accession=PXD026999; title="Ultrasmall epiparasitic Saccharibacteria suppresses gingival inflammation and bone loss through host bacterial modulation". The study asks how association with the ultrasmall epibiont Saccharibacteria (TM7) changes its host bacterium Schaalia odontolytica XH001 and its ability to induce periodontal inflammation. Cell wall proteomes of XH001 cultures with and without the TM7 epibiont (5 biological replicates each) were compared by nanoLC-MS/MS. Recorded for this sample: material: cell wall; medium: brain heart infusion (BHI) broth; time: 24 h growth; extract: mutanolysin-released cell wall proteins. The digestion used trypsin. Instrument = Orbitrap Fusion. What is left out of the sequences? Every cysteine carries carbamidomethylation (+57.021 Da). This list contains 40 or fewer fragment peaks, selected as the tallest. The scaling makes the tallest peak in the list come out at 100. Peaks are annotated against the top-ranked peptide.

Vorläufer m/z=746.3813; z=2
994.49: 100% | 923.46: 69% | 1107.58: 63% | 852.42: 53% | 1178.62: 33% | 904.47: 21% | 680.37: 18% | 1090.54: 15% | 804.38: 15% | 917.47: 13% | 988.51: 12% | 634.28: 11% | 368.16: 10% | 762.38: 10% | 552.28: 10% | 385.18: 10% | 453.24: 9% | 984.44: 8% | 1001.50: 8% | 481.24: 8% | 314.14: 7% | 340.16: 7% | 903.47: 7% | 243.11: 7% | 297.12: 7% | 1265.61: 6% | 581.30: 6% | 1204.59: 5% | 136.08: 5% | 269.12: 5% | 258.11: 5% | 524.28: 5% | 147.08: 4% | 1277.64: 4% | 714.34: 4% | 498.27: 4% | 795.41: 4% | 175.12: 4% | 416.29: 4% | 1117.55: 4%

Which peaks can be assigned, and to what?
175.12 = y1 +R | 581.30 = y5 | 680.37 = y6 +V | 852.42 = y8 +GD | 923.46 = y9 +A | 994.49 = y10 +A | 1107.58 = y11 +L | 1178.62 = y12 +A | 243.11 = b3 +AGN | 314.14 = b4 +A | 385.18 = b5 +A | 498.27 = b6 +L | 297.12 = b4-NH3 | 368.16 = b5-NH3 | 481.24 = b6-NH3 | 552.28 = b7-NH3 | 136.08 = immonium Y

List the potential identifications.
- AGNAALAAGDVSGVYR (prob. 0.99)

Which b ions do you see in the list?
b3, b4, b5 and b6.